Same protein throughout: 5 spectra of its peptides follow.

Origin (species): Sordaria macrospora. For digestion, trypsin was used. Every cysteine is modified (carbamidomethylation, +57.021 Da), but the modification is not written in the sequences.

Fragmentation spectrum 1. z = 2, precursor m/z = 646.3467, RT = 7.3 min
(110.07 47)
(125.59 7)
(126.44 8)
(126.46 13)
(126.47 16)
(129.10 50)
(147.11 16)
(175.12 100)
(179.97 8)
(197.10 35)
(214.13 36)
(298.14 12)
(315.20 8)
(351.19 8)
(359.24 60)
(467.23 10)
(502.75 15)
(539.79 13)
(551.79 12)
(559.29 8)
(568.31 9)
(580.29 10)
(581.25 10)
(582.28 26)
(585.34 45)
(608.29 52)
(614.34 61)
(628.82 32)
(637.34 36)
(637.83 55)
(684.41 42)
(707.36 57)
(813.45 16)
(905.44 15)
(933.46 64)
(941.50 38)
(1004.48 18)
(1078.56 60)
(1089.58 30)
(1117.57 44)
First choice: GRHQEVPEALR
Confidence: near certain
Assignments: 110.07 imm(H); 175.12 y1; 197.10 b2-NH3; 214.13 b2; 298.14 int PEA; 351.19 b3; 359.24 y3; 467.23 b8++; 502.75 b9++; 539.79 y9++; 559.29 b10++; 568.31 y5-NH3; 585.34 y5; 608.29 b5; 637.34 p-H2O++; 637.83 p-NH3++; 684.41 y6; 707.36 b6; 813.45 y7; 933.46 b8; 941.50 y8; 1004.48 b9; 1078.56 y9; 1089.58 a10; 1117.57 b10

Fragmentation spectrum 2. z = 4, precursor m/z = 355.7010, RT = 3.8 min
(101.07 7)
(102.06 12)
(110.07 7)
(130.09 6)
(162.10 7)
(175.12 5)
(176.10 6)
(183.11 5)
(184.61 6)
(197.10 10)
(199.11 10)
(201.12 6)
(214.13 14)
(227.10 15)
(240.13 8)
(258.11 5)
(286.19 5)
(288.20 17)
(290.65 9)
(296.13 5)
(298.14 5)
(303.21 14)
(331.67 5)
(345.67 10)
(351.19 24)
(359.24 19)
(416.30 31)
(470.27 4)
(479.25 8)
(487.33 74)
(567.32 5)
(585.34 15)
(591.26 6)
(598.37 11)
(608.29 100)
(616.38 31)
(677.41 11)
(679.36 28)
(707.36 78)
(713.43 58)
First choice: GRHQEVPEALRK
Confidence: near certain
Assignments: 102.06 imm(E); 110.07 imm(H); 130.09 y1-NH3; 176.10 b3++; 197.10 b2-NH3; 199.11 int PE-CO; 214.13 b2; 227.10 int PE; 240.13 b4++; 258.11 int QE; 286.19 y2-NH3; 296.13 b5-NH3++; 298.14 int PEA; 303.21 y2; 345.67 b6-NH3++; 351.19 b3; 416.30 y3; 470.27 int EALR; 479.25 b4; 487.33 y4; 567.32 int PEALR; 591.26 b5-NH3; 598.37 y5-H2O; 608.29 b5; 616.38 y5; 679.36 a6; 707.36 b6; 713.43 y6

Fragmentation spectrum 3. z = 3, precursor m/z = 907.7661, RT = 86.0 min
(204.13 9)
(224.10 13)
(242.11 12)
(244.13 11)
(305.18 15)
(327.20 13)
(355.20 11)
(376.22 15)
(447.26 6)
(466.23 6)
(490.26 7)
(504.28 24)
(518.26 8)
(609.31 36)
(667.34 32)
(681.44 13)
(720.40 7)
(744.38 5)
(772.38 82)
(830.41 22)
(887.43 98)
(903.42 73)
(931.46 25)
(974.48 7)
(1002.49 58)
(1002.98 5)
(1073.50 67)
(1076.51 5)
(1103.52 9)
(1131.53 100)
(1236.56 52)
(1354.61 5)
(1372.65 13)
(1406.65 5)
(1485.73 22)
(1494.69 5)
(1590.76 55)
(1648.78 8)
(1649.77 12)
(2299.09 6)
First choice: HGGPFLYMVEPSGLYWGYYGAATGK
Confidence: near certain
Assignments: 204.13 y2; 224.10 int PSG-H2O; 242.11 int PSG; 244.13 y6-NH3++; 305.18 y3; 355.20 int PSGL; 376.22 y4; 447.26 y5; 504.28 y6; 518.26 int PSGLY; 609.31 b6; 667.34 y7; 772.38 b7; 830.41 y8; 887.43 y9; 903.42 b8; 1002.49 b9; 1073.50 y10; 1131.53 b10; 1236.56 y11; 1354.61 b13-H2O; 1372.65 b13; 1485.73 b14; 1590.76 y15; 1648.78 b15; 1649.77 b15 M+1

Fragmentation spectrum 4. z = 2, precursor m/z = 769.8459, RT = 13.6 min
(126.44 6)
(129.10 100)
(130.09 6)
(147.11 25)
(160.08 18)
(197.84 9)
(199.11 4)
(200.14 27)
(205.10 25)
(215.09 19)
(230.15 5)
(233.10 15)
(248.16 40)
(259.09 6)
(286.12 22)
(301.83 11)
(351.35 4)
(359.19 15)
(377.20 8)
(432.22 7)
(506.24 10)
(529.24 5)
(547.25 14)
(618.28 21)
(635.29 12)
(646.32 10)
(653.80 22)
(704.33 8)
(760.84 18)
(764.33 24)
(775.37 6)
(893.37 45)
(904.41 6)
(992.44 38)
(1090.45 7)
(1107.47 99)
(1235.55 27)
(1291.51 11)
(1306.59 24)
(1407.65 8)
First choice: MTAKDVEEEEETK
Confidence: near certain
Assignments: 129.10 y1-H2O; 130.09 y1-NH3; 147.11 y1; 200.14 int AK; 205.10 a2; 215.09 b2-H2O; 230.15 y2-H2O; 233.10 b2; 248.16 y2; 259.09 int EE; 286.12 b3-H2O; 359.19 y3-H2O; 377.20 y3; 432.22 b4; 506.24 y4; 529.24 b5-H2O; 547.25 b5; 618.28 y10++; 635.29 y5; 646.32 b6; 653.80 y11++; 704.33 y12++; 760.84 p-H2O++; 764.33 y6; 775.37 b7; 893.37 y7; 904.41 b8; 992.44 y8; 1090.45 y9-NH3; 1107.47 y9; 1235.55 y10; 1291.51 b11; 1306.59 y11; 1407.65 y12

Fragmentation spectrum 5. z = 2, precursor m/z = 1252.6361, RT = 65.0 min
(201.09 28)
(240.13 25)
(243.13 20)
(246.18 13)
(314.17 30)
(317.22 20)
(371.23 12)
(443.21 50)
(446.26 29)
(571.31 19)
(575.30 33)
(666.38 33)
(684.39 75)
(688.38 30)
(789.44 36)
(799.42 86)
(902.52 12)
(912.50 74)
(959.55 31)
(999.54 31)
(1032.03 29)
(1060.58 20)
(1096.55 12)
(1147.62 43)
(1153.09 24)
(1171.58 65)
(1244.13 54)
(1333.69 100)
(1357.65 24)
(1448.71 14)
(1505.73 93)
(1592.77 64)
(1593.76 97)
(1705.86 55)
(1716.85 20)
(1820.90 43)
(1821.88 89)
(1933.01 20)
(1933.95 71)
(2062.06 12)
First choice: AELEKLDLSGDGESTGLTLEEAVK
Confidence: near certain
Assignments: 201.09 b2; 243.13 int EL; 246.18 y2; 314.17 b3; 317.22 y3; 371.23 int LEK; 443.21 b4; 446.26 y4; 571.31 b5; 575.30 y5; 666.38 b6-H2O; 684.39 b6; 688.38 y6; 789.44 y7; 799.42 b7; 902.52 y8; 912.50 b8; 959.55 y9; 999.54 b9; 1060.58 y10; 1147.62 y11; 1171.58 b11; 1244.13 p-NH3++; 1333.69 y13; 1357.65 b13; 1448.71 y14; 1505.73 y15; 1592.77 y16; 1593.76 y16 M+1; 1705.86 y17; 1933.95 y19; 2062.06 y20

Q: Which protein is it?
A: Uncharacterized protein (SMACR_05977, A0A8S8ZUR8).

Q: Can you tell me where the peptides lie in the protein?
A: HGGPFLYMVEPSGLYWGYYGAATGK (90-114), AELEKLDLSGDGESTGLTLEEAVK (121-144), GRHQEVPEALR (178-188), GRHQEVPEALRK (178-189), MTAKDVEEEEETK (198-210).

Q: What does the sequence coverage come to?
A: 74 out of 218 residues (34%).